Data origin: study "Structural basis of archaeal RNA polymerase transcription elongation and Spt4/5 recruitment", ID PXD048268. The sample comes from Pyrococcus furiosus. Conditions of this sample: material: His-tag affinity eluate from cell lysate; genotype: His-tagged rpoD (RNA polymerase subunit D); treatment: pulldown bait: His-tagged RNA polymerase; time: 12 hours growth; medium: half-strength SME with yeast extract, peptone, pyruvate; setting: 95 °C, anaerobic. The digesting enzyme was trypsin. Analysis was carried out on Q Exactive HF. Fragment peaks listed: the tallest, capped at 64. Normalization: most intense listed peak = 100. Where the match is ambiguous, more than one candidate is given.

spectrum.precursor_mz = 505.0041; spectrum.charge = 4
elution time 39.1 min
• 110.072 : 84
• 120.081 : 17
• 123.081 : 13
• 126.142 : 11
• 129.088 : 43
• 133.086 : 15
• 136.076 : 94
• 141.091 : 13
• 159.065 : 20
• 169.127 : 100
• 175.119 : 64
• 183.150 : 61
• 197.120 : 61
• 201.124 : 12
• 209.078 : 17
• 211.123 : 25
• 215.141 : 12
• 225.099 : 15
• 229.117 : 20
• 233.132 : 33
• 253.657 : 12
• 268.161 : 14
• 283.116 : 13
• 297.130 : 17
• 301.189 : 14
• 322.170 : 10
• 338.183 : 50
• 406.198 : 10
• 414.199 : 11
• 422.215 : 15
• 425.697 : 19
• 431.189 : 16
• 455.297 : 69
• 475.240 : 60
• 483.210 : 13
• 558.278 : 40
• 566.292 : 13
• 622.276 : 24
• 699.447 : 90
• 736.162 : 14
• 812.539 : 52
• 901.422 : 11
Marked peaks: 175.119 is y1+ +R, 338.183 is y2+ +Y, 475.240 is y3+ +H, 622.276 is y4+ +M(+15.99), 425.697 is y6++ +DI, 483.210 is y7++ +D, 558.278 is y4-CH4SO+, 233.132 is a2+, 110.072 is imm H, 136.076 is imm Y
Candidate: M(+15.99)LLSHVELIDDIM(+15.99)HYR (strong)
Elemental formula: C88H141N23O27S2
Precursor error: +3.2 ppm
Share of listed intensity explained: 36%
Cleavages seen: 6 of 15
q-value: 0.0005
Source protein: DNA-directed RNA polymerase subunit Rpo10 (rpo10, P60292)
Neutral mass: 2015.987 Da
Stretches of unproven order: M1-I9, D11-I12